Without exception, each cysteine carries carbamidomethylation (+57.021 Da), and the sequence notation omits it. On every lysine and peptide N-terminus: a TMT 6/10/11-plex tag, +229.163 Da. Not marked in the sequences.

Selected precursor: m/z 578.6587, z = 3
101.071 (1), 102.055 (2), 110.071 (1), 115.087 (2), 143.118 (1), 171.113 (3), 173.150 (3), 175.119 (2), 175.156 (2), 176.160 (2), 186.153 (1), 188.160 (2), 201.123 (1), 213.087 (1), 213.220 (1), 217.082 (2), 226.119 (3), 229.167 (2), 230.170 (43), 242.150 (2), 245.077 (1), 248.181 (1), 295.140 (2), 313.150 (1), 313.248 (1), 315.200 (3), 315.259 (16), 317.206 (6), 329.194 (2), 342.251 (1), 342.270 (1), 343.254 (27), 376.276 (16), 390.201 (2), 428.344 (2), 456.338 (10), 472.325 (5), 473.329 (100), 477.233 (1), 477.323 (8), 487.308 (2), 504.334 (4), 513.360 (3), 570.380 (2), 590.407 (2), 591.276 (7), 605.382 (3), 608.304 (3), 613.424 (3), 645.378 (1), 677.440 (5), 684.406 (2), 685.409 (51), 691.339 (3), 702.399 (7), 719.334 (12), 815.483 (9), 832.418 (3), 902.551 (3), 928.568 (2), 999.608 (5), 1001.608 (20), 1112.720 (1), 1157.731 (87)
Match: CSNQLPQSITK (90%)
Mods: only the fixed ones | Molecular formula: C68[13C]8H130N18[15N]2O23S | Calculated mass: 1732.9548 Da | Bonds covered: 9 of 10 | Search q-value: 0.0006 | Measured neutral mass: 1732.954 Da
Fragment annotation: 101.071 imm Q; 230.170 intact tag; 376.276 y1; 390.201 b1; 477.233 b2; 477.323 y2; 590.407 y3; 591.276 b3; 677.440 y4; 691.339 a4; 719.334 b4; 832.418 b5; 902.551 y6

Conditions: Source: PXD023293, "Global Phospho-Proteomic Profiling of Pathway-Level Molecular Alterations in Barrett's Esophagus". Sample: Homo sapiens. Experimental condition: material: esophageal biopsy; multiplexed: Barrett's esophagus, paired adjacent normal and non-Barrett's control biopsies. Cleavage enzyme: trypsin. Tandem mass spectra were obtained on Q Exactive HF-X. Fragment peaks have been charge-reduced to 1+ wherever their charge could be determined.